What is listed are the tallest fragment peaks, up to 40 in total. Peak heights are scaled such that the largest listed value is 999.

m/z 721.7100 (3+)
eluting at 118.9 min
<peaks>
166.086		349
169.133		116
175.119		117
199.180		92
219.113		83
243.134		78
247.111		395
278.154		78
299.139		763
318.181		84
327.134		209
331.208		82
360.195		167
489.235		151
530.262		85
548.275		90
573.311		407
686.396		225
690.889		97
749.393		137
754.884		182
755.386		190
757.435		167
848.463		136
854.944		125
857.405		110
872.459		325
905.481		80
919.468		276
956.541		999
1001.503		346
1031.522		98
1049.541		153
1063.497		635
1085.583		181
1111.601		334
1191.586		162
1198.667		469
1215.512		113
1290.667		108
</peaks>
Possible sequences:
1) LGQDVHVVGGSLEDAINQGVR - 0.99
Formula: C91H151N29O32 | Monoisotopic mass: 2162.1080 Da | Precursor error: +0.1 ppm | Explained intensity: 25% | Protein's organism: Aquifex aeolicus | Order not shown by the fragments: L1-V7, G10-S11, N17-Q18, G19-V20
Labelled peaks:
175.119  y1
331.208  y3
573.311  y5
686.396  y6
757.435  y7
872.459  y8
1001.503  y9
749.393  b7
848.463  b8
905.481  b9
1049.541  b11
1031.522  b11-H2O

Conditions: Sample source (organism): Aquifex aeolicus. Cleavage enzyme: trypsin. Spectra from Q Exactive, fragmentation method HCD.